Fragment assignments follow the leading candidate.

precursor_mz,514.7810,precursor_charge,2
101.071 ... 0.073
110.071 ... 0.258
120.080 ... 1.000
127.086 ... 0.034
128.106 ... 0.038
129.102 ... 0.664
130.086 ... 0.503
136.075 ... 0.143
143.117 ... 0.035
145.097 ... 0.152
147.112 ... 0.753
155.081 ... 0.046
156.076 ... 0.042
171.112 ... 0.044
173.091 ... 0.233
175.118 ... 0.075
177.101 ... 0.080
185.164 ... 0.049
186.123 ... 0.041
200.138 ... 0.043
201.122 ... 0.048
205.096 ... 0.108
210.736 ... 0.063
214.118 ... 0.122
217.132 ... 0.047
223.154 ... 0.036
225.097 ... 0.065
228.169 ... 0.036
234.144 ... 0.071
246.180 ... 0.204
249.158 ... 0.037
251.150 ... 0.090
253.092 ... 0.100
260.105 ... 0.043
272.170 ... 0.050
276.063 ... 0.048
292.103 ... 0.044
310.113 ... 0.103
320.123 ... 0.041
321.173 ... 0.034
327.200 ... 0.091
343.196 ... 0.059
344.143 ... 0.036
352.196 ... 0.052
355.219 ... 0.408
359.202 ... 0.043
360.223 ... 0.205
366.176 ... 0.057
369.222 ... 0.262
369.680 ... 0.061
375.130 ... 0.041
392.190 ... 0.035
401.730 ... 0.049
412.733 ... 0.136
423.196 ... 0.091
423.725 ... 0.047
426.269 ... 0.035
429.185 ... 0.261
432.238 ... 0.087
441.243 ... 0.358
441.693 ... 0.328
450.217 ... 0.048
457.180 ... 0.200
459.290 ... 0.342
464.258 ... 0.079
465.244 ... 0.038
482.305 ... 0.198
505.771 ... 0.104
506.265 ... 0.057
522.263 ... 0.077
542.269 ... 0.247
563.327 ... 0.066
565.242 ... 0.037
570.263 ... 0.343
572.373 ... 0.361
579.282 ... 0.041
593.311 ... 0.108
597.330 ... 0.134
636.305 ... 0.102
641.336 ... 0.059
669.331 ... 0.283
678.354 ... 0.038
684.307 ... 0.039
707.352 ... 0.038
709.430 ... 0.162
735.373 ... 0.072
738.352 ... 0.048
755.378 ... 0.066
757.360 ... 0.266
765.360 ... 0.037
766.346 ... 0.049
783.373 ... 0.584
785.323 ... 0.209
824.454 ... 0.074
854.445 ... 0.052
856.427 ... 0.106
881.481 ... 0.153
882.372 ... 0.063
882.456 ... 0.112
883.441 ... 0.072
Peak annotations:
147.112 y1
246.180 y2
360.223 y3
459.290 y4
572.373 y5
709.430 y6
355.219 y6²⁺
824.454 y7
412.733 y7²⁺
881.481 y8
441.243 y8²⁺
205.096 b2
320.123 b3
457.180 b4
570.263 b5
669.331 b6
783.373 b7
392.190 b7²⁺
129.102 y1-H2O
130.086 y1-NH3
228.169 y2-H2O
343.196 y3-NH3
432.238 y8-H2O²⁺
765.360 b7-H2O
766.346 b7-NH3
177.101 a2
429.185 a4
542.269 a5
641.336 a6
755.378 a7
505.771 parent-H2O²⁺
506.265 parent-NH3²⁺
186.123 int. VN-CO
214.118 int. VN
223.154 int. HL-CO
225.097 int. DH-CO
251.150 int. HL
253.092 int. DH
310.113 int. GDH
327.200 int. LVN
366.176 int. DHL
423.196 int. GDHL
426.269 int. LVNV
464.258 int. HLVN
465.244 int. DHLV
110.071 Imm-H
120.080 Imm-F
Rank 1: FGDHLVNVK, near certain, 99%
Mods: none
Formula: C47H73N13O13
Calculated mass: 1027.5451 Da
Intensity explained: 68%
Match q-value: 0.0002
Protein: Filamin-A-like (LOC116305872, A0A6P8IWE9)
Position in protein: 2702-2710
Cleavage: one end was not made by the enzyme

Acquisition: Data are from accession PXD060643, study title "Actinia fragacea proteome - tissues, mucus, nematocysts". The sample originates from Actinia fragacea. Recorded for this sample: extract: SDT buffer protein extract, trypsin digest. The protein sample was treated with trypsin for digestion. The instrument in this experiment was Q Exactive HF.